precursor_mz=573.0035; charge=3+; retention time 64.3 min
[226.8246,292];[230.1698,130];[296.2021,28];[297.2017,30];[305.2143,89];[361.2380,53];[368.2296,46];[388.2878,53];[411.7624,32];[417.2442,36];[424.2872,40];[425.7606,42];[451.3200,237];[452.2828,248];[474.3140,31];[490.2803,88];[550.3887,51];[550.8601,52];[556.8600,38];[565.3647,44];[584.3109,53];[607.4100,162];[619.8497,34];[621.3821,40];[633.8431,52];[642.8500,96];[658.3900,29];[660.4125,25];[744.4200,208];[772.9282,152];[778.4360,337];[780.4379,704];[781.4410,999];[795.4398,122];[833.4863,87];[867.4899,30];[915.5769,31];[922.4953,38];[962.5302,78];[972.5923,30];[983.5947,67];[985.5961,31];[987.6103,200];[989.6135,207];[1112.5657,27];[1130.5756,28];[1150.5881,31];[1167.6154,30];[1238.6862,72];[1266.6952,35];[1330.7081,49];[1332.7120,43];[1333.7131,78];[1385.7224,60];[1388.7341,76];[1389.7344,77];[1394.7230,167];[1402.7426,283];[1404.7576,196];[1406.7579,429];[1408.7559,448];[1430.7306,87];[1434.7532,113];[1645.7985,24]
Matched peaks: [(305.2143, "cleaved tag"), (361.2380, "b3++"), (417.2442, "b4-NH3++"), (424.2872, "a1"), (425.7606, "b4++"), (451.3200, "y1"), (452.2828, "b1"), (490.2803, "b5++"), (550.3887, "y2"), (565.3647, "b2"), (584.3109, "b7++"), (607.4100, "y3"), (633.8431, "b8++"), (833.4863, "b4-NH3"), (867.4899, "y5"), (962.5302, "b5-NH3"), (1150.5881, "b7-NH3"), (1167.6154, "b7"), (1238.6862, "a8"), (1266.6952, "b8")]
Assignment: [TMTpro]-FLREEMGVK[TMTpro]
Match confidence: 99%
Other possibilities: -
Elemental formula: C65[13C]14H131N15[15N]4O20S
Precursor error: -0.2 ppm
Backbone bonds with an ion: 8 of 8

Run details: Proteins were proteolysed with trypsin. Which instrument? Orbitrap Fusion Lumos.